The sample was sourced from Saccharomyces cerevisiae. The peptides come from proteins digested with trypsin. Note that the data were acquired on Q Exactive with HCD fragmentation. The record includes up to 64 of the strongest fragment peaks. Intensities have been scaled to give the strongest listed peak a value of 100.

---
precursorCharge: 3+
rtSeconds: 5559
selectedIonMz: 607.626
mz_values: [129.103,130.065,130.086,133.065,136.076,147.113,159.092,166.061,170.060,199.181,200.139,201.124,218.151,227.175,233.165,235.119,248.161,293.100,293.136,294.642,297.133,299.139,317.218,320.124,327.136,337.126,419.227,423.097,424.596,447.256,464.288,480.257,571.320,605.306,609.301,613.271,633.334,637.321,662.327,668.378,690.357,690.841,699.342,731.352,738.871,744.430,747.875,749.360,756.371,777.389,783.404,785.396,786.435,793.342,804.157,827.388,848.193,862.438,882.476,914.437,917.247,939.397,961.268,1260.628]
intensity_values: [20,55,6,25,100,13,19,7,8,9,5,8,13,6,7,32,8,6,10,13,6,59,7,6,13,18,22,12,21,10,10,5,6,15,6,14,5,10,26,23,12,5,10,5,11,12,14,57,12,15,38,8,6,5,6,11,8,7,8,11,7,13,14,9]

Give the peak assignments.
129.103 y1-H2O | 130.086 y1-NH3 | 136.076 immonium Y | 147.113 y1 | 200.139 y2-H2O | 201.124 y2-NH3 | 218.151 y2 | 299.139 a2 | 317.218 y3 | 320.124 internal DGF | 327.136 b2 | 447.256 y4-NH3 | 464.288 y4 | 613.271 internal PHTYN | 668.378 y6 | 690.841 y12-NH3++ | 699.342 y12++ | 738.871 y13-H2O++ | 747.875 y13++ | 783.404 y7 | 882.476 y8 | 939.397 b7 | 1260.628 y11

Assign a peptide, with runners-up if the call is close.
YYPHTYNVDGFFVAK - 99%

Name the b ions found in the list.
b2 and b7.